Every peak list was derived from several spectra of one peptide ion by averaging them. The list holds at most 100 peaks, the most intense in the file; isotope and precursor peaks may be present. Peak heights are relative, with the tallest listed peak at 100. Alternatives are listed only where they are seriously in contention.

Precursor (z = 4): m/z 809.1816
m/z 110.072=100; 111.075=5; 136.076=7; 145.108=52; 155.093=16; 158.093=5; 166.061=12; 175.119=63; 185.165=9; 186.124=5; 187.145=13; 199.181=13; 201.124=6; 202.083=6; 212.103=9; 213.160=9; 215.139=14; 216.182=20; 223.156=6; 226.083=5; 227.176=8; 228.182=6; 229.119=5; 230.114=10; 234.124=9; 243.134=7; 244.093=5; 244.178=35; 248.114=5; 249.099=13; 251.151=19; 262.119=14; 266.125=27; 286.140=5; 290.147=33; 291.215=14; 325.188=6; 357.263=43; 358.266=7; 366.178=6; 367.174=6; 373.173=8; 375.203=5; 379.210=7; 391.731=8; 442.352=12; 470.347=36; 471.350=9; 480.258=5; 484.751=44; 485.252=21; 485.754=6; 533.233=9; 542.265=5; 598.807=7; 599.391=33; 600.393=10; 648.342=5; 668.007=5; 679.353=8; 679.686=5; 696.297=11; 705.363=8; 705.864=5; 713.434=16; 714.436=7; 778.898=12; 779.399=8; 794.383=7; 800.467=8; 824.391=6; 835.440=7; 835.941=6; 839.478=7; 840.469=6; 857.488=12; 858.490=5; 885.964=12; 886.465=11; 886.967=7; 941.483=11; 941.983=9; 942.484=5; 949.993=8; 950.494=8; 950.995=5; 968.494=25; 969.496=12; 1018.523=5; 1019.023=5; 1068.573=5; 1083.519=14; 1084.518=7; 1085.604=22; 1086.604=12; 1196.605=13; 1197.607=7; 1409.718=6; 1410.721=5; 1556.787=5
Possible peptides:
* [iTRAQ4plex]-VLLENSGLDIHQTLFNVIDK[iTRAQ4plex]YNEDR [0.99]
Modifications: an iTRAQ 4-plex tag on the N-terminus and an iTRAQ 4-plex tag on K20 | Chemical formula: C138[13C]6H229N37[15N]2O45
Fragment matches: {"175.119": "y1+", "290.147": "y2+", "533.233": "y4+", "696.297": "y5+", "968.494": "y6+", "484.751": "y6++", "1083.519": "y7+", "542.265": "y7++", "1196.605": "y8+", "598.807": "y8++", "648.342": "y9++", "1409.718": "y10+", "705.363": "y10++", "1556.787": "y11+", "778.898": "y11++", "835.440": "y12++", "885.964": "y13++", "949.993": "y14++", "1018.523": "y15++", "679.353": "y15+++", "244.178": "b1+", "357.263": "b2+", "470.347": "b3+", "599.391": "b4+", "713.434": "b5+", "800.467": "b6+", "857.488": "b7+", "1085.604": "b9+", "839.478": "b14++", "158.093": "y1-NH3+", "941.483": "y14-NH3++", "840.469": "b7-NH3+", "1068.573": "b9-NH3+", "216.182": "a1+", "442.352": "a3+", "185.165": "internal VI-CO", "187.145": "internal TL-CO", "199.181": "internal LL-CO", "201.124": "internal LD-CO", "202.083": "internal NS", "212.103": "internal QT-H2O", "213.160": "internal VI", "215.139": "internal TL", "223.156": "internal IH-CO", "226.083": "internal EN-H2O", "227.176": "internal LL", "229.119": "internal LD", "230.114": "internal QT", "234.124": "internal FN-CO", "243.134": "internal LE", "244.093": "internal EN", "251.151": "internal IH", "262.119": "internal FN", "266.125": "internal HQ", "286.140": "internal GLD", "366.178": "internal DIH", "367.174": "internal HQT", "373.173": "internal SGLD", "375.203": "internal LFN", "379.210": "internal IHQ", "480.258": "internal IHQT", "600.393": "internal VIDK[iTRAQ4plex]", "110.072": "immonium H", "136.076": "immonium Y", "145.108": "intact tag", "111.075": "immonium H 13C", "358.266": "b2+ 13C", "471.350": "b3+ 13C", "485.252": "y6++ 13C", "485.754": "y6++ 13C2", "679.686": "y15+++ 13C", "705.864": "y10++ 13C", "714.436": "b5+ 13C", "779.399": "y11++ 13C", "835.941": "y12++ 13C", "858.490": "b7+ 13C", "886.465": "y13++ 13C", "886.967": "y13++ 13C2", "941.983": "y14-NH3++ 13C", "942.484": "y14-NH3++ 13C2", "950.494": "y14++ 13C", "950.995": "y14++ 13C2", "969.496": "y6+ 13C", "1019.023": "y15++ 13C", "1084.518": "y7+ 13C", "1086.604": "b9+ 13C", "1197.607": "y8+ 13C", "1410.721": "y10+ 13C"}

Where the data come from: The sample was taken from Plasmodium falciparum. How were the ions fragmented? By HCD.